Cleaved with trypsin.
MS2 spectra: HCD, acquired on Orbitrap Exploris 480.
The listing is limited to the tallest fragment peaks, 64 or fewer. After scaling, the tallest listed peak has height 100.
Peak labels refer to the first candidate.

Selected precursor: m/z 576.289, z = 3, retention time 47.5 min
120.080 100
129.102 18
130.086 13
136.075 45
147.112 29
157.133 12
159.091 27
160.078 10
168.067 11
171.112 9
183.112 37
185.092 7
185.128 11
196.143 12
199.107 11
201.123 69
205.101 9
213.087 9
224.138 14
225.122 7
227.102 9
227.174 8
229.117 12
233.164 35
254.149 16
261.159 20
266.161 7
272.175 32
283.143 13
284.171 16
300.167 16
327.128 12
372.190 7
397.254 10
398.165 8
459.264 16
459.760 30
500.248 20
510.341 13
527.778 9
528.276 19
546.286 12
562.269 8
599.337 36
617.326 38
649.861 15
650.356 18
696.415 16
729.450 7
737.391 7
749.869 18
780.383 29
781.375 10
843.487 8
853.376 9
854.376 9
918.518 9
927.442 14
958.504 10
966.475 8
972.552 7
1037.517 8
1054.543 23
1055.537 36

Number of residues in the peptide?
A total of 14 residues.

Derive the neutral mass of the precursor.
Subtract 1.00728 from the m/z and multiply the result by 3: 1725.845 Da.

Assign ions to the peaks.
147.11 = y1 +K, 284.17 = y2 +H, 397.25 = y3 +L, 510.34 = y4 +L, 696.42 = y5 +W, 843.49 = y6 +F, 749.87 = y12++, 500.25 = y12+++, 229.12 = b2 +EV, 129.10 = y1-H2O, 130.09 = y1-NH3, 266.16 = y2-H2O, 201.12 = a2, 327.13 = internal PDN, 398.17 = internal PDNA, 120.08 = Imm-F, 159.09 = Imm-W

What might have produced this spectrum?
EVPDNAEEFWLLHK
Confidence: 99%
Next best: nothing close